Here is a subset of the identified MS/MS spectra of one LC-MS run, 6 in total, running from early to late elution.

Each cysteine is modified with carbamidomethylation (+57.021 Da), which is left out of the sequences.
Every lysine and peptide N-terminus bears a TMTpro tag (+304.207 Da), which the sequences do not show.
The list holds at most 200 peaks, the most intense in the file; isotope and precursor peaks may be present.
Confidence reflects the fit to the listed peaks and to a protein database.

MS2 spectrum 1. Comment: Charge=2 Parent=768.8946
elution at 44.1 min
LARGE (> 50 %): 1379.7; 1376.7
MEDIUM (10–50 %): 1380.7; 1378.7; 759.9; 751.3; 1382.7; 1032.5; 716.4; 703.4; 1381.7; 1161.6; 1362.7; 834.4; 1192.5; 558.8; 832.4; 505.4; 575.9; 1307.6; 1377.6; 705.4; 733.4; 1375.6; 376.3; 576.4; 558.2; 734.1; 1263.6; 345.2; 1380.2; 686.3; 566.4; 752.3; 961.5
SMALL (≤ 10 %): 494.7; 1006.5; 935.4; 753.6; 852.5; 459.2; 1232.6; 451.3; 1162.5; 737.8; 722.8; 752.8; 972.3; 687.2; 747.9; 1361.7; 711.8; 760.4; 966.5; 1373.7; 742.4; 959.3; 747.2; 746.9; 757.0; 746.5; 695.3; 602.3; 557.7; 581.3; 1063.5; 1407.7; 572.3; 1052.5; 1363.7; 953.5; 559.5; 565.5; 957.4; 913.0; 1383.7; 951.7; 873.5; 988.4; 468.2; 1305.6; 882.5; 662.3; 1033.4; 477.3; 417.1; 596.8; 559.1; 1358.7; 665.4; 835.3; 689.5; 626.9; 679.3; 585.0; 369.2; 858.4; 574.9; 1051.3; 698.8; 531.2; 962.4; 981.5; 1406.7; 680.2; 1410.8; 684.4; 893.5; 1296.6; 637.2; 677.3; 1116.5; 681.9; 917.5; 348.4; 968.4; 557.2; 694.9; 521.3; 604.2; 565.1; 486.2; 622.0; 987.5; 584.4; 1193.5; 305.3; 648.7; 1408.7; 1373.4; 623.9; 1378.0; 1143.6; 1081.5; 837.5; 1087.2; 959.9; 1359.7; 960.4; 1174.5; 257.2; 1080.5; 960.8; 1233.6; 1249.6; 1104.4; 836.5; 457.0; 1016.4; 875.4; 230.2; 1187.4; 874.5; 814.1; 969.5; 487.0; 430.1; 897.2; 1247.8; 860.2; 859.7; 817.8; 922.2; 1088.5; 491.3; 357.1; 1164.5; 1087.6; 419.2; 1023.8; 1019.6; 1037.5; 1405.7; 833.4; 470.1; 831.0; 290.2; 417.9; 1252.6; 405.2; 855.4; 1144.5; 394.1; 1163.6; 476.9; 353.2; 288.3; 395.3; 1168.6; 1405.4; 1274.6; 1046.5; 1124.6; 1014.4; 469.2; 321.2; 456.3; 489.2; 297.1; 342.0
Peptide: AEAEETAGEAVR
How sure: secure
Lower-ranked matches: none close
Explained peaks: 257.2 (y2-NH3), 345.2 (y3), 348.4 (a1), 376.3 (b1), 477.3 (a2), 505.4 (b2), 531.2 (y5), 558.2 (b3-H2O), 576.4 (b3), 602.3 (y6), 686.3 (y7-NH3), 703.4 (y7), 705.4 (b4), 759.9 (p-H2O(2+)), 832.4 (y8), 833.4 (y8 isotope), 834.4 (b5), 835.3 (b5 isotope), 917.5 (b6-H2O), 935.4 (b6), 961.5 (y9), 962.4 (y9 isotope), 1006.5 (b7), 1032.5 (y10), 1033.4 (y10 isotope), 1063.5 (b8), 1161.6 (y11), 1162.5 (y11 isotope), 1192.5 (b9), 1193.5 (b9 isotope), 1263.6 (b10), 1362.7 (b11), 1363.7 (b11 isotope)

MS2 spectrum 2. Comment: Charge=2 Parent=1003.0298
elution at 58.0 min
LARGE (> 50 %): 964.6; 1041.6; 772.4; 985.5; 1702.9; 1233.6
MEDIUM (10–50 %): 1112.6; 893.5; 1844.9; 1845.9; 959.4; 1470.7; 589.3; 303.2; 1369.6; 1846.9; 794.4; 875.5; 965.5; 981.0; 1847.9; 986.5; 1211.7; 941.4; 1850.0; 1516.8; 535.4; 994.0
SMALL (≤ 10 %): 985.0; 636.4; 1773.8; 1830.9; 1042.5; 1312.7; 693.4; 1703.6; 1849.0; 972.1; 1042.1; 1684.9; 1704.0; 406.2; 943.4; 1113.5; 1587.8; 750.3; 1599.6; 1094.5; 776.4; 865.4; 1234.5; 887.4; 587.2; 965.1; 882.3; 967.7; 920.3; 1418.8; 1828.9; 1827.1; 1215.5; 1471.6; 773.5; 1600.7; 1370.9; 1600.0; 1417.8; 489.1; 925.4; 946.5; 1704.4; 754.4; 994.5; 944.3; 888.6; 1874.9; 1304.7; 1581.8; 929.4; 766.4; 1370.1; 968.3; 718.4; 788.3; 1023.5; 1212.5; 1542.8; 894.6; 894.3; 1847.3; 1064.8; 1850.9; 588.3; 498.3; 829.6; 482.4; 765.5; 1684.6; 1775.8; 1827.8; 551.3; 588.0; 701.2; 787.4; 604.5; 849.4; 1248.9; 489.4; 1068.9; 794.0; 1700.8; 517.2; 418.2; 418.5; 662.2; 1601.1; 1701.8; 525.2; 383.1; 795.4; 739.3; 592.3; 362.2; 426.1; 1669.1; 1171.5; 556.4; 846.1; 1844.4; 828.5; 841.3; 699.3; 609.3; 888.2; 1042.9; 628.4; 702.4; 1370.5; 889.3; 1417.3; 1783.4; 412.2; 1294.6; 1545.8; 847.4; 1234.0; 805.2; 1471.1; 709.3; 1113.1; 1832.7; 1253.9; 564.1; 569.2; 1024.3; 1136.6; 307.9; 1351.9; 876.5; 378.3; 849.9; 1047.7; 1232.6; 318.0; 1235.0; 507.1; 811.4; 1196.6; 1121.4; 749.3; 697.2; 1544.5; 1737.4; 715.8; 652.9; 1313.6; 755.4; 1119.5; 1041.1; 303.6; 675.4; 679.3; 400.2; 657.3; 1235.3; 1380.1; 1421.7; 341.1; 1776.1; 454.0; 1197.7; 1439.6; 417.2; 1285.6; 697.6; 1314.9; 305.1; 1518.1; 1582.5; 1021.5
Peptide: TETGTVAPGDALVADGAR
How sure: secure
Lower-ranked matches: none close
Explained peaks: 303.2 (y3), 406.2 (b1), 535.4 (b2), 588.3 (y6), 636.4 (b3), 693.4 (b4), 754.4 (y8-H2O), 766.4 (a5), 772.4 (y8), 773.5 (y8 isotope), 776.4 (b5-H2O), 794.4 (b5), 795.4 (b5 isotope), 865.4 (a6), 875.5 (b6-H2O), 876.5 (b6-H2O isotope), 887.4 (y9), 888.2 (y9 isotope), 893.5 (b6), 894.3 (b6 isotope), 946.5 (b7-H2O), 964.6 (b7), 994.0 (p-H2O(2+)), 1023.5 (y11-H2O), 1024.3 (y11-H2O isotope), 1041.6 (y11), 1112.6 (y12), 1211.7 (y13), 1212.5 (y13 isotope), 1233.6 (b10), 1304.7 (b11), 1312.7 (y14), 1313.6 (y14 isotope), 1369.6 (y15), 1417.8 (b12), 1470.7 (y16), 1516.8 (b13), 1581.8 (y17-H2O), 1587.8 (b14), 1684.9 (b15-H2O), 1702.9 (b15), 1830.9 (b17)

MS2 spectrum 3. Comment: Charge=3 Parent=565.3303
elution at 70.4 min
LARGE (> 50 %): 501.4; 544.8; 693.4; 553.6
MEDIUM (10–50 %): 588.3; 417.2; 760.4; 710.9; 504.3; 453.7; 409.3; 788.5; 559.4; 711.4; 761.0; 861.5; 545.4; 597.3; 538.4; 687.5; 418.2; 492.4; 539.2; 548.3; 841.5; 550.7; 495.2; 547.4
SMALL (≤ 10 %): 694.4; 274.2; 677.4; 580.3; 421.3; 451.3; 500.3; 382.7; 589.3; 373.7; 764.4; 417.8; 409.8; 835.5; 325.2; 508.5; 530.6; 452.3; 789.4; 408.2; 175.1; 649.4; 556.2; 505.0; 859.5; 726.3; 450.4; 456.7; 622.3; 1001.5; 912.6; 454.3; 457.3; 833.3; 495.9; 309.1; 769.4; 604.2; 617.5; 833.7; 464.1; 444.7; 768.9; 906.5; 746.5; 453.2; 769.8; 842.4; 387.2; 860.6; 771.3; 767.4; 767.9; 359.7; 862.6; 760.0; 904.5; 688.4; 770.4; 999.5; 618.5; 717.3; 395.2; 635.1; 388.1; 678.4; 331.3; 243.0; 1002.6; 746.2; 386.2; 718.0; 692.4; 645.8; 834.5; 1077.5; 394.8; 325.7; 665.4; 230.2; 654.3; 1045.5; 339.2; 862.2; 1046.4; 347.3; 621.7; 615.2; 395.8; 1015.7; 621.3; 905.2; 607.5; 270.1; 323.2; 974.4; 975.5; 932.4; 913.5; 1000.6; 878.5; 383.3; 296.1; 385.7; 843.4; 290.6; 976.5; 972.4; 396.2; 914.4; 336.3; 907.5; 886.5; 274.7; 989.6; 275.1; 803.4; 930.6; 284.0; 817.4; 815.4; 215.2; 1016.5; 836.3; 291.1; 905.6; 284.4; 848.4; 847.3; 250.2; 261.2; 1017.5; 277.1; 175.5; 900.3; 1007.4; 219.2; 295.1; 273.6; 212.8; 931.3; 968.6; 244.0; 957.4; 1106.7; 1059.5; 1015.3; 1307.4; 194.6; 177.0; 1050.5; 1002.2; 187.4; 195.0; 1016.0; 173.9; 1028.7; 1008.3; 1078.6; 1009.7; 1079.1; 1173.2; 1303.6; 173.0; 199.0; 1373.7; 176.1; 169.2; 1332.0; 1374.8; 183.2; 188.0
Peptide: TTGLSAATVSNIVR
How sure: secure
Lower-ranked matches: none close
Explained peaks: 175.1 (y1), 274.2 (y2), 387.2 (y3), 453.7 (b7(2+)), 501.4 (y4), 504.3 (b8(2+)), 544.8 (b9-H2O(2+)), 553.6 (b9(2+)), 559.4 (p-H2O(3+)), 588.3 (y5), 589.3 (y5 isotope), 597.3 (b10(2+)), 677.4 (b4), 678.4 (b4 isotope), 687.5 (y6), 688.4 (y6 isotope), 710.9 (b12(2+)), 746.5 (b5-H2O), 760.4 (b13(2+)), 764.4 (b5), 788.5 (y7), 789.4 (y7 isotope), 835.5 (b6), 841.5 (y8-H2O), 842.4 (y8-H2O isotope), 859.5 (y8), 860.6 (y8 isotope), 906.5 (b7), 907.5 (b7 isotope)

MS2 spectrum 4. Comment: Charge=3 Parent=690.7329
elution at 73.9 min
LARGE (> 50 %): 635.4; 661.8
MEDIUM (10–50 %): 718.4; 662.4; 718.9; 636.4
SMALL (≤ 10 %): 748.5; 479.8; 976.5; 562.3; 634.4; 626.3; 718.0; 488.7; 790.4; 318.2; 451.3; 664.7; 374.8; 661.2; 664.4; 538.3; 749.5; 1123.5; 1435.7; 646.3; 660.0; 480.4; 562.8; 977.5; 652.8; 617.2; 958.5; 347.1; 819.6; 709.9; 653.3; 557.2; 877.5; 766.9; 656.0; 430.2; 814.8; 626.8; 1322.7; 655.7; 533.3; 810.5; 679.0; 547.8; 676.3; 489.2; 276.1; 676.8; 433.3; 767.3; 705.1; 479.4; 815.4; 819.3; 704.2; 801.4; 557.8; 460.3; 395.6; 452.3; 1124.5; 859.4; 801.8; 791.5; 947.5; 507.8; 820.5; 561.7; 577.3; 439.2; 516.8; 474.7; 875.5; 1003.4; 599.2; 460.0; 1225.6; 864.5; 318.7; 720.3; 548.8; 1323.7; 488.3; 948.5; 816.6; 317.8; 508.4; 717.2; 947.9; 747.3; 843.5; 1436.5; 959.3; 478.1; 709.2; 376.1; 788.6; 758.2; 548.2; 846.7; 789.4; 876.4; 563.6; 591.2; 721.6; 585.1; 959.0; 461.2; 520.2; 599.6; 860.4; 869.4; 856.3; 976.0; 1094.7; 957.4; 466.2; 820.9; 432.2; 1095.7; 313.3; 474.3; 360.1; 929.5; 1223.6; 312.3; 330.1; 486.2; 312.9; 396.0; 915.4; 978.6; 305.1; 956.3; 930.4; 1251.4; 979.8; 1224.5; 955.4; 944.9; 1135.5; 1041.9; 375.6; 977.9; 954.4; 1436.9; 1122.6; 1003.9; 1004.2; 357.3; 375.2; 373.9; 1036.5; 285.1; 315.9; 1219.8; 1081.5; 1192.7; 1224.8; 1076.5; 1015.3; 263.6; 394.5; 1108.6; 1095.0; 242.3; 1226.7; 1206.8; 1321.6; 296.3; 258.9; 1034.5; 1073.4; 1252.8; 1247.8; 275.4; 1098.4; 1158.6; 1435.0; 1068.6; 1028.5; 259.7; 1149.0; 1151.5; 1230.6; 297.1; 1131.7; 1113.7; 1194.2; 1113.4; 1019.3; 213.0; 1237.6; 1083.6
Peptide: QSQAASVFQALPSK
How sure: secure
Lower-ranked matches: none close
Explained peaks: 318.2 (y3(2+)), 374.8 (y4(2+)), 451.3 (y1), 452.3 (y1 isotope), 479.8 (b7-H2O(2+)), 488.7 (b7(2+)), 538.3 (y2), 562.3 (b8(2+)), 626.3 (b9(2+)), 635.4 (y3), 636.4 (y3 isotope), 661.8 (b10(2+)), 718.4 (b11(2+)), 748.5 (y4), 749.5 (y4 isotope), 790.4 (b5), 791.5 (b5 isotope), 976.5 (b7), 977.5 (b7 isotope)

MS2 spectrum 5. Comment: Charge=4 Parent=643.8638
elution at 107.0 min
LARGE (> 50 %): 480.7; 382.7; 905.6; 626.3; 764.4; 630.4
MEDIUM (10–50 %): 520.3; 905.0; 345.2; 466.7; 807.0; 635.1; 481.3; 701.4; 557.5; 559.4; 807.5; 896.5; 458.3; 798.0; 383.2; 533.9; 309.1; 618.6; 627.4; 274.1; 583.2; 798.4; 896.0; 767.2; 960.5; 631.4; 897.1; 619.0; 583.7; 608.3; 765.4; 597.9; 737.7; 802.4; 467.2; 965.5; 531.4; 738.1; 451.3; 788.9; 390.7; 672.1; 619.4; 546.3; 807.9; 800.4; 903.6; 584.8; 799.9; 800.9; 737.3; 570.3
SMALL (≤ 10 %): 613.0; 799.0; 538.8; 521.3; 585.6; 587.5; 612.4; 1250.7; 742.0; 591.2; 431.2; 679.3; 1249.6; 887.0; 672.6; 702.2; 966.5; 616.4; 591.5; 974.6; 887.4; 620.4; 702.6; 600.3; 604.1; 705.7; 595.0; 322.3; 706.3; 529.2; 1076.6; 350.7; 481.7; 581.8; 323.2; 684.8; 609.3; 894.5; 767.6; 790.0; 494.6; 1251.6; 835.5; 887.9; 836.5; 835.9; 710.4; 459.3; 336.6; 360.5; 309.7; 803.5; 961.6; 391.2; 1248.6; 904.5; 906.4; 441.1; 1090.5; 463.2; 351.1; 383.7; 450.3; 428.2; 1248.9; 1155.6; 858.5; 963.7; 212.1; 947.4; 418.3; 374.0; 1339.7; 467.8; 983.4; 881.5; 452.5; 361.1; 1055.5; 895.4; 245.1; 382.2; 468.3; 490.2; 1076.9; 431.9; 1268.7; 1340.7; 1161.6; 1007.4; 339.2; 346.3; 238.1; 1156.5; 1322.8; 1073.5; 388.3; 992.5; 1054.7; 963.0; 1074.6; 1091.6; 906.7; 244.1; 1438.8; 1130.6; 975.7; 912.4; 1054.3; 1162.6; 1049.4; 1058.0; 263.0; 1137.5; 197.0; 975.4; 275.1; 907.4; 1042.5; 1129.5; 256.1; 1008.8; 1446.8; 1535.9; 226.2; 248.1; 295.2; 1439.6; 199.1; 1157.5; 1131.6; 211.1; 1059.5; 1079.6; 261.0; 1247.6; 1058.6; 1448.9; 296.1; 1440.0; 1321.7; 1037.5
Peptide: TGGPM[Oxidation]PVPLESLVATTAATLAVR
How sure: secure
Lower-ranked matches: none close
Explained peaks: 274.1 (y2), 345.2 (y3), 382.7 (b5(2+)), 458.3 (y4), 459.3 (y4 isotope), 463.2 (b2), 480.7 (b7(2+)), 520.3 (b3), 521.3 (b3 isotope), 559.4 (y5), 612.4 (y6-H2O), 630.4 (y6), 631.4 (y6 isotope), 701.4 (y7), 764.4 (b5), 765.4 (b5 isotope), 800.4 (b13(2+)), 802.4 (y8), 803.5 (y8 isotope), 807.0 (y16(2+)), 835.5 (b14(2+)), 903.6 (y9), 904.5 (y9 isotope), 905.0 (y18(2+)), 960.5 (b7), 961.6 (b7 isotope), 974.6 (y10), 975.4 (y10 isotope)

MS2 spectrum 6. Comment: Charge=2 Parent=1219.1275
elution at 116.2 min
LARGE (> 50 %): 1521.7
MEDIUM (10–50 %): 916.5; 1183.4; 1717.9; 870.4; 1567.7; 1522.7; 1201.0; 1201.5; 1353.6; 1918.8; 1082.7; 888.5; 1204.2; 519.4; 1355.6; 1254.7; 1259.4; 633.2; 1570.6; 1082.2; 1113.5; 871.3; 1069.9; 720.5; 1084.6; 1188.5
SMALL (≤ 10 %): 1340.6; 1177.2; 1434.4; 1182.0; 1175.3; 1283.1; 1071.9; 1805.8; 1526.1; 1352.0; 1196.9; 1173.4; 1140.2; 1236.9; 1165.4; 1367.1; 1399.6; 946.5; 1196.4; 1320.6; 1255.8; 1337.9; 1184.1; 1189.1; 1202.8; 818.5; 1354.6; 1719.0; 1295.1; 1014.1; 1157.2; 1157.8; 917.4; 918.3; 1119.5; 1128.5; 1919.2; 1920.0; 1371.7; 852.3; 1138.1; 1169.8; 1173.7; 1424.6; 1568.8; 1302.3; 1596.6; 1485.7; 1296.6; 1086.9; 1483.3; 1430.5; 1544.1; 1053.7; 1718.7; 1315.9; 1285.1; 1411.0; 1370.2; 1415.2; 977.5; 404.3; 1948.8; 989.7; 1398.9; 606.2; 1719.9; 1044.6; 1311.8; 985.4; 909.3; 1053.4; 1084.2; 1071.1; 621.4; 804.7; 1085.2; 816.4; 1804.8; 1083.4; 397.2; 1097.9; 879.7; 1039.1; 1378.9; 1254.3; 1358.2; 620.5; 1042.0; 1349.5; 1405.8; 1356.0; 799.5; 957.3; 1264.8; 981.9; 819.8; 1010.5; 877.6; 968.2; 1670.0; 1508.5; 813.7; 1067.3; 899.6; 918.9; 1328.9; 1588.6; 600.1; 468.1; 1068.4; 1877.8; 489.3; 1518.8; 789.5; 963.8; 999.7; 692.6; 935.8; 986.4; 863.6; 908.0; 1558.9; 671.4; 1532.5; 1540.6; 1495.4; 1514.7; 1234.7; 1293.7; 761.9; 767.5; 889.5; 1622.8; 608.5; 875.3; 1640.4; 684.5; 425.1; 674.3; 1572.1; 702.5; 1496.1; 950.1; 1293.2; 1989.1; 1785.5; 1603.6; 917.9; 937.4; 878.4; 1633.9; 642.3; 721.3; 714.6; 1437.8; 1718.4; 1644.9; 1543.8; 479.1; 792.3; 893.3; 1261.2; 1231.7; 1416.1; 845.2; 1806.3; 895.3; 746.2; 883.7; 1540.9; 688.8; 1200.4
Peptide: VDNSPVPAGITPDFYAGWAR
How sure: secure
Lower-ranked matches: none close
Explained peaks: 404.3 (b1), 489.3 (y4), 519.4 (b2), 633.2 (b3), 720.5 (b4), 721.3 (b4 isotope), 789.5 (a5), 870.4 (y7), 871.3 (y7 isotope), 888.5 (a6), 916.5 (b6), 917.4 (b6 isotope), 1082.7 (y9), 1084.6 (b8), 1113.5 (a9), 1183.4 (y10), 1254.7 (b10), 1255.8 (b10 isotope), 1296.6 (y11), 1353.6 (y12), 1354.6 (y12 isotope), 1355.6 (b11), 1521.7 (y14), 1522.7 (y14 isotope), 1567.7 (b13), 1568.8 (b13 isotope), 1717.9 (y16), 1918.8 (y18)

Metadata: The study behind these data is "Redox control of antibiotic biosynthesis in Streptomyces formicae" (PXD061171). Organism: Streptomyces formicae. The sample: material: whole-cell biomass; medium: SFM agar; time: 5 days growth. Cleavage enzyme: trypsin. MS instrument: Orbitrap Eclipse | fragmentation: CID. MS2 resolution: low (0.5 m/z tolerance).